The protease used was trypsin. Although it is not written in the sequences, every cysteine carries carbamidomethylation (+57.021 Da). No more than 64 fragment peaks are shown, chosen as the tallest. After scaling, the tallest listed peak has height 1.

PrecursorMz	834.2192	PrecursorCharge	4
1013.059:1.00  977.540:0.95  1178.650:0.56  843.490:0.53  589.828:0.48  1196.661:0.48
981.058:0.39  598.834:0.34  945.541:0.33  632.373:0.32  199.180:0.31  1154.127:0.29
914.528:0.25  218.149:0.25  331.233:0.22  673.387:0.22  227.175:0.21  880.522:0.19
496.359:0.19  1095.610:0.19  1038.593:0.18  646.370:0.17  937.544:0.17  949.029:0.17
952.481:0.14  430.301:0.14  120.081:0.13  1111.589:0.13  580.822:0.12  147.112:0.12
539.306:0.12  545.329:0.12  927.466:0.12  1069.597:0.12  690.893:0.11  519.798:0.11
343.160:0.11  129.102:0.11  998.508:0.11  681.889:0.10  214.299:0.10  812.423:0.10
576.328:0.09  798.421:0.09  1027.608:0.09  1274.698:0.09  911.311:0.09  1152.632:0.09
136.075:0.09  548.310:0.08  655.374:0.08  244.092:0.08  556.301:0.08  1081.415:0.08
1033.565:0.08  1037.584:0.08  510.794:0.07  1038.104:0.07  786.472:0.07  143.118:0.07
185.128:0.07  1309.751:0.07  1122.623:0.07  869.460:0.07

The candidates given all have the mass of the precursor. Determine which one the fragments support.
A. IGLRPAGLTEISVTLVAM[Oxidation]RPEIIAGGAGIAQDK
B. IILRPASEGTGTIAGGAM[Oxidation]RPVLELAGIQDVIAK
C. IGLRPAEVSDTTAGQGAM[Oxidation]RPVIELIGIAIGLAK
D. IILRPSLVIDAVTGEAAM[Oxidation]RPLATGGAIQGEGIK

Candidate B. The b and y ion matches total 1 for A, 29 for B, 3 for C and 3 for D.

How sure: high, 99%
Assigned peaks: y20²⁺ 1013.059; y19²⁺ 977.540; b12-H2O 1178.650; y8 843.490; b12-H2O²⁺ 589.828; b12 1196.661; y20-CH4SO²⁺ 981.058; b12²⁺ 598.834; y19-CH4SO²⁺ 945.541; a2 199.180; b23²⁺ 1154.127; y9 914.528; y2 218.149; y3 331.233; y6 673.387; b2 227.175; b8 880.522; b4 496.359; b11 1095.610; b10 1038.593; b13-H2O²⁺ 646.370; b9 937.544; y18²⁺ 949.029; y4 430.301; y1 147.112; b11-H2O²⁺ 539.306; y5 545.329; y21²⁺ 1069.597; b14²⁺ 690.893; b10²⁺ 519.798; int. QDV 343.160; y1-H2O 129.102; b14-H2O²⁺ 681.889; y10 1027.608; b26²⁺ 1274.698; b11²⁺ 548.310; b13²⁺ 655.374; int. QD 244.092; b10-H2O²⁺ 510.794; y7 786.472; int. IA 185.128; b13 1309.751